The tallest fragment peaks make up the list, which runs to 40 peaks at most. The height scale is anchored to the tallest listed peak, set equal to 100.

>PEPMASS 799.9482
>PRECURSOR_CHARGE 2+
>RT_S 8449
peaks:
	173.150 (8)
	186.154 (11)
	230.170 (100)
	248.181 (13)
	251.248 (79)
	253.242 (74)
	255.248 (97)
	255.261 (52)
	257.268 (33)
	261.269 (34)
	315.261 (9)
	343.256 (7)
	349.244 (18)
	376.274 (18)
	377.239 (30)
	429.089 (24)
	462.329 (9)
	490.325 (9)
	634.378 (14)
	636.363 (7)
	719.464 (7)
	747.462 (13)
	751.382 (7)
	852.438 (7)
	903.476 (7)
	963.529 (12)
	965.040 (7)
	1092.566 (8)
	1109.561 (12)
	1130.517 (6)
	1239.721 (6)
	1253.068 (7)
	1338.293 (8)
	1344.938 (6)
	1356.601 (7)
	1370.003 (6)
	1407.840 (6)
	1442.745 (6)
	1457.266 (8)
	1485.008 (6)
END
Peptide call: [+229.1629]-FLSGITDEMK[+229.1629]
How sure: near certain
Alternative assignments: n/a
Modifications: a TMT 6/10/11-plex tag on the N-terminus and a TMT 6/10/11-plex tag on K10
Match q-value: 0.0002
Source protein: Presequence protease, mitochondrial (A0A3Q2GDE1)
Protein positions: 966-975
Fragment matches: 376.27 (y1) | 636.36 (y3) | 751.38 (y4) | 852.44 (y5) | 1109.56 (y8) | 377.24 (b1) | 490.33 (b2) | 634.38 (b4) | 747.46 (b5) | 963.53 (b7) | 1092.57 (b8) | 349.24 (a1) | 462.33 (a2) | 719.46 (a5) | 230.17 (intact tag)

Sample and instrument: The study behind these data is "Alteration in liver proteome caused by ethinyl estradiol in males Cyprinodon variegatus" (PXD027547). Sample: Cyprinodon variegatus. Conditions of this sample: run type: fraction series; material: liver; sex: male; TMT mix: 5 ethinyl estradiol 100 ng/L pools and 5 solvent control (DMSO) pools; time: 7 days exposure. Digest: trypsin. The instrument was LTQ Orbitrap Elite.